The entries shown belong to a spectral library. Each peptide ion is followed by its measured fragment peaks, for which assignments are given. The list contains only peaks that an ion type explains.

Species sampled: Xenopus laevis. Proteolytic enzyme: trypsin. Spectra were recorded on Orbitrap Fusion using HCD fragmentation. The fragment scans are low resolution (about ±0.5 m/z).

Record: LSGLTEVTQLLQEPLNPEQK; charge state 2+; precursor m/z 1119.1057
147.07 12 y1
240.13 13 b3-H2O
258.18 27 b3
275.15 17 y2
343.18 14 a4
454.19 11 b5-H2O
472.24 11 b5
501.22 100 y4
502.17 26 y4 13C
601.31 15 b6
615.31 26 y5
700.31 16 b7
825.40 80 y7
826.35 43 y7 13C
936.45 20 y8-H2O
954.43 25 y8
955.46 18 y8 13C
1042.58 32 b10
1082.55 21 y9
1195.67 29 y10
1308.69 27 y11
1309.71 24 y11 13C
1537.76 27 y13
Estimated probability: 0.99